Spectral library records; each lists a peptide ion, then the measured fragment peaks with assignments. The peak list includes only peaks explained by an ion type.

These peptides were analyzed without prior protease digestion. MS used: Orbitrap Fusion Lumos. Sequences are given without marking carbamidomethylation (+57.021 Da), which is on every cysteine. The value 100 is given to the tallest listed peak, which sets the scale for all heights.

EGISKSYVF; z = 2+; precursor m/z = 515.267
120.081	65	F immonium
136.076	44	Y immonium
166.086	100	y1
187.071	11	b2
216.134	12	internal SK
265.154	12	y2
369.174	9	b4-H2O
466.228	8	internal SKSY
478.265	13	internal KSYV
497.272	11	b5-H2O
584.302	30	b6-H2O
730.371	35	y6
747.366	77	b7-H2O
765.376	30	b7
846.433	21	b8-H2O
864.445	17	b8
Certainty: very strong

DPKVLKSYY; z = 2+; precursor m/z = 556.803
136.075	11	Y immonium
182.081	13	y1
223.107	4	internal SY-CO
226.154	8	internal PK
251.101	3	internal SY
325.221	4	internal PKV
341.181	3	b3
345.142	3	y2
440.249	3	b4
553.333	3	b5
560.269	5	y4
673.353	11	y5
772.421	19	y6
900.516	24	y7
931.514	8	b8
979.554	4	y8-H2O
997.567	100	y8
1112.602	50	parent
Certainty: very strong